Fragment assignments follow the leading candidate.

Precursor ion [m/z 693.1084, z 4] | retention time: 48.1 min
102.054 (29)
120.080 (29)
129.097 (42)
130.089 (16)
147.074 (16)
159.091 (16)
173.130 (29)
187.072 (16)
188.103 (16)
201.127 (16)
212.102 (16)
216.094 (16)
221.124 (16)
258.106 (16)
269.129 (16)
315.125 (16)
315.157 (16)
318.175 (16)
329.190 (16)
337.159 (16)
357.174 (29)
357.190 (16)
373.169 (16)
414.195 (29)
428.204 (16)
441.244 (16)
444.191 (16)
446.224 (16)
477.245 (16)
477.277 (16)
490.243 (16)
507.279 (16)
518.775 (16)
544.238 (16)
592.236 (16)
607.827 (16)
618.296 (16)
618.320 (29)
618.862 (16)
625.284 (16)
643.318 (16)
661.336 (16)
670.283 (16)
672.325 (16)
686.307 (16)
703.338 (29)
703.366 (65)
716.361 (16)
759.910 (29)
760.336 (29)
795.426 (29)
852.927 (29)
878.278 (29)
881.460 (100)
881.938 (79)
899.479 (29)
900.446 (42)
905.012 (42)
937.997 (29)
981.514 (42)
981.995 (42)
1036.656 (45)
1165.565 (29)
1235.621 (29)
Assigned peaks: {"y5": 477.277, "y9": 899.479, "y10++": 518.775, "y12": 1235.621, "y12++": 618.320, "y14++": 703.366, "y15++": 759.910, "y16++": 795.426, "y17++": 852.927, "y18++": 881.460, "y19++": 937.997, "y20++": 981.514, "b5": 446.224, "b7": 661.336, "y1-NH3": 130.089, "y2-NH3": 201.127, "y9-H2O++": 441.244, "b3-H2O": 258.106, "b4-H2O": 315.125, "b5-H2O": 428.204, "b7-H2O": 643.318, "a2": 147.074, "LNT internal": 329.190, "AQH internal": 337.159, "LGDA internal": 357.174, "SLGD internal": 373.169, "imm. F": 120.080}
ID: SSTGLNTFSLGDALGIAQHHDAVTGTAK, probability 90%
Theoretical neutral mass: 2768.3729 Da
Matched intensity: 45%
Cleavages seen: 13 of 27
Residues the ladder does not order: S1-L5, N6-T7, G15-I16, A17-Q18, H20-V23, T24-K28

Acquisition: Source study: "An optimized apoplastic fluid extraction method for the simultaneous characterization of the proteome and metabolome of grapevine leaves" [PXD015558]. Material from Vitis vinifera was analysed. Sample conditions: material: leaf apoplastic fluid; extract: apoplastic proteins, methanol/ammonium acetate precipitated, in-gel trypsin digest. The proteins had been digested by trypsin. Note that the instrument was TripleTOF 6600.